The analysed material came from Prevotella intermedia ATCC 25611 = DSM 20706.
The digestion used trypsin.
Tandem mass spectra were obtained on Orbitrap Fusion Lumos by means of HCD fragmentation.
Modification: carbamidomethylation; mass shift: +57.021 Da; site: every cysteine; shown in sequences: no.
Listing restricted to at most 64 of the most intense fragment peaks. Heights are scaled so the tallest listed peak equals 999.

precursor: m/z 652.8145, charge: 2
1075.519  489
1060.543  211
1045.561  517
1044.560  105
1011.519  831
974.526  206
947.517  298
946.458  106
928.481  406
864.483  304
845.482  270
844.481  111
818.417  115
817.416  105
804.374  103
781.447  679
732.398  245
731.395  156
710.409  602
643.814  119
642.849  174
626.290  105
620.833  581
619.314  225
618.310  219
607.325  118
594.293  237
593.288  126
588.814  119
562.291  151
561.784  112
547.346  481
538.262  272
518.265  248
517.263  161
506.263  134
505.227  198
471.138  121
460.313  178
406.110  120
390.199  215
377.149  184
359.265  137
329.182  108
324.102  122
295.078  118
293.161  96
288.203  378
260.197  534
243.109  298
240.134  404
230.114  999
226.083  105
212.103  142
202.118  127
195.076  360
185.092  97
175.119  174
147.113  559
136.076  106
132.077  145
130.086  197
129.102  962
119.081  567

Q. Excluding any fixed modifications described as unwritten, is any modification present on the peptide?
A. Yes, the peptide carries oxidation on M3 and oxidation on M4.

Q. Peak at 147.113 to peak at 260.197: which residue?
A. Difference 113.084, in line with leucine or isoleucine (L/I) (residue mass 113.084).

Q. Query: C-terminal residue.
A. Lysine, i.e. K.

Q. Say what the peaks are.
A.
147.113 y1
260.197 y2
359.265 y3
460.313 y4
547.346 y5
710.409 y6
781.447 y7
928.481 y8
1075.519 y9
538.262 y9(2+)
230.114 b2
377.149 b3
129.102 y1-H2O
130.086 y1-NH3
864.483 y8-CH4SO
1011.519 y9-CH4SO
506.263 y9-CH4SO(2+)
593.288 y10-H2O(2+)
212.103 b2-H2O
202.118 a2
643.814 prec-H2O(2+)
136.076 immonium Y

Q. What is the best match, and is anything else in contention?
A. TQM(+15.99)M(+15.99)AYSTVLK, probability 99%